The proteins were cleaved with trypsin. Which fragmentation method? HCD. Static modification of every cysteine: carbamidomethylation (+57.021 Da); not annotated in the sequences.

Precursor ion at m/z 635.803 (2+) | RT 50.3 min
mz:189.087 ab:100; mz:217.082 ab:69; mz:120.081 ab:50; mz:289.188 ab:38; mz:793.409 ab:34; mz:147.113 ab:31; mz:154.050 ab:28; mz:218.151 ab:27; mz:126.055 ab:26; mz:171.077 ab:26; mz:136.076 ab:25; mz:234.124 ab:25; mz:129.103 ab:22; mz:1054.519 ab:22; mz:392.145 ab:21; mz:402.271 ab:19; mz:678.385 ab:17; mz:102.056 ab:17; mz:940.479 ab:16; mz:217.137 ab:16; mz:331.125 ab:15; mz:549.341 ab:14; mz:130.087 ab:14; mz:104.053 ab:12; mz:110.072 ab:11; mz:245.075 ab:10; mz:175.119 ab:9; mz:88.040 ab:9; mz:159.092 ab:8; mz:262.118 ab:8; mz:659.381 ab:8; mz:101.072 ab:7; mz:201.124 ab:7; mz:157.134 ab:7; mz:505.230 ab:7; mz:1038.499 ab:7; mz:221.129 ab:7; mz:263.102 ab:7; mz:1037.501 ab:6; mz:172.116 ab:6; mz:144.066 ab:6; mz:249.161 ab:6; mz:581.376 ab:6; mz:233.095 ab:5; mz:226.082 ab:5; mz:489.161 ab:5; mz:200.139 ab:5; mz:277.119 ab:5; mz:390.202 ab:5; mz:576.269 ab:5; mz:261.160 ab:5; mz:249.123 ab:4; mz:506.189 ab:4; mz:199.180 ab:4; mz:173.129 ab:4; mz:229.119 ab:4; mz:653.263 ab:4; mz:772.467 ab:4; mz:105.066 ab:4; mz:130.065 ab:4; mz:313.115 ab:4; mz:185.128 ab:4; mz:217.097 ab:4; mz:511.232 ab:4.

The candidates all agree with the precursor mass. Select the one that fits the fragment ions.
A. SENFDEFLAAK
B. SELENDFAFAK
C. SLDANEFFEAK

(A)

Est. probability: 99%
Peak assignments: y1 147.11; y2 218.15; y3 289.19; y4 402.27; y5 549.34; y6 678.39; y7 793.41; y8 940.48; y9 1054.52; b2 217.08; b3 331.13; y1-H2O 129.10; y1-NH3 130.09; y2-H2O 200.14; y2-NH3 201.12; y9-NH3 1037.50; b3-H2O 313.12; a2 189.09; internal LA-CO 157.13; internal LA 185.13; internal NF-CO 234.12; internal DE 245.08; internal EF-CO 249.12; internal FL 261.16; internal NF 262.12; internal FD 263.10; internal EF 277.12; internal EFL 390.20; internal FDE 392.15; internal DEFL 505.23; internal ENFD 506.19; immonium D 88.04; immonium E 102.06; immonium F 120.08; y9-NH3 isotope 1038.50